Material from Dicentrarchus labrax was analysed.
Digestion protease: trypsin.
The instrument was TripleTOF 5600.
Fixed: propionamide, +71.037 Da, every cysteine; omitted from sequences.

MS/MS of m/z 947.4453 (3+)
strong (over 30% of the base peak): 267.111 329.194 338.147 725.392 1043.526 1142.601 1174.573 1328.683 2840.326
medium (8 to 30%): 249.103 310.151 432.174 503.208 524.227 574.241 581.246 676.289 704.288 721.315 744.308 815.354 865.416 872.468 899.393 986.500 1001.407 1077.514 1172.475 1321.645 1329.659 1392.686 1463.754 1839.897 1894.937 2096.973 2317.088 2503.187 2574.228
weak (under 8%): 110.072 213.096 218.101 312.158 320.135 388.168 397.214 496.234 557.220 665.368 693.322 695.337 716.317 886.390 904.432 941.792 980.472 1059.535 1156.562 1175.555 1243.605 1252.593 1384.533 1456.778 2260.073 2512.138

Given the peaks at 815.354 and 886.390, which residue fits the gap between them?
The difference is 71.036, which corresponds to alanine (A), residue mass 71.037.

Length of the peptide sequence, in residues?
The peptide has 26 residues.

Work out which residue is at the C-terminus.
Arginine (R).

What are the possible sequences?
(ac)-SHAWGYAADNGPDKWVGNFPIADGPR (confidence 0.99)

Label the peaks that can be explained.
329.19 → y3
725.39 → y7
872.47 → y8
986.50 → y9
1043.53 → y10
1142.60 → y11
1328.68 → y12
1456.78 → y13
1839.90 → y17
2096.97 → y20
2260.07 → y21
2317.09 → y22
2503.19 → y23
2574.23 → y24
904.43 → y25(3+)
267.11 → b2
338.15 → b3
524.23 → b4
581.25 → b5
744.31 → b6
815.35 → b7
886.39 → b8
1001.41 → b9
1172.48 → b11
1384.53 → b13
899.39 → b16(2+)
2512.14 → b23
249.10 → b2-H2O
320.14 → b3-H2O
310.15 → a3
496.23 → a4
716.32 → a6
2840.33 → precursor
110.07 → imm H